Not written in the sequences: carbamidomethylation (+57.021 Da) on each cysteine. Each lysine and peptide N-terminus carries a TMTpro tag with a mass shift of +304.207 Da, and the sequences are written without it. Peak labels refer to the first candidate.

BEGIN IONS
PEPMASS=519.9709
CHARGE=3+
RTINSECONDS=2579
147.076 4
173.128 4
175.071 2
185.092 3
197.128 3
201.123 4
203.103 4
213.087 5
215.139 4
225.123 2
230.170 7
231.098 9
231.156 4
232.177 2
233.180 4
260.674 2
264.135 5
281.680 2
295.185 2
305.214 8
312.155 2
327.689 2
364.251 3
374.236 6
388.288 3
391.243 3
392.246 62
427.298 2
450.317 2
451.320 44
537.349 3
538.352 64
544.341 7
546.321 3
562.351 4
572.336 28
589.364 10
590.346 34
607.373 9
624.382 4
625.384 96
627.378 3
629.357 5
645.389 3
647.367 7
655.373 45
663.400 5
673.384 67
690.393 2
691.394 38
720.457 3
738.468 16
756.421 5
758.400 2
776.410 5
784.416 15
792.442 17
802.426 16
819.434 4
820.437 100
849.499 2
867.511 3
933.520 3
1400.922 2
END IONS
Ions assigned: 451.320 -> y1 +K | 538.352 -> y2 +S | 625.384 -> y3 +S | 738.468 -> y4 +L | 867.511 -> y5 +E | 392.246 -> b1 +S | 590.346 -> b3 +PT | 691.394 -> b4 +T | 820.437 -> b5 +E | 933.520 -> b6 +L | 260.674 -> y2-H2O++ | 607.373 -> y3-H2O | 720.457 -> y4-H2O | 849.499 -> y5-H2O | 572.336 -> b3-H2O | 673.384 -> b4-H2O | 802.426 -> b5-H2O | 364.251 -> a1 | 562.351 -> a3 | 663.400 -> a4 | 792.442 -> a5 | 147.076 -> int(SS-CO) | 173.128 -> int(LS-CO) | 175.071 -> int(SS) | 185.092 -> int(TT-H2O) | 201.123 -> int(LS) | 203.103 -> int(TT) | 213.087 -> int(TE-H2O) | 231.098 -> int(TE) | 305.214 -> tag ion
ID: SPTTELSSK (prob. 99%)
Elemental formula: C55[13C]14H118N12[15N]4O23 | Theoretical neutral mass: 1556.8907 Da | Mass error: +0.1 ppm | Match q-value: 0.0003 | Source protein: WAS/WASL-interacting protein family member 3 (Wipf3, Q9Z0G8) | Position in protein: 394-402

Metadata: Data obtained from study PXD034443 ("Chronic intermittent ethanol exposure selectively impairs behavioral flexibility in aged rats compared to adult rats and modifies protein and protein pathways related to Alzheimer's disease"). Sample source (organism): Rattus norvegicus. Sample details: material: hippocampus; time: aged (70 weeks old at start); tmt mix: ethanol gavage and water gavage rats; fraction: 2. Protease: trypsin. Measurements were performed with Q Exactive HF as the instrument.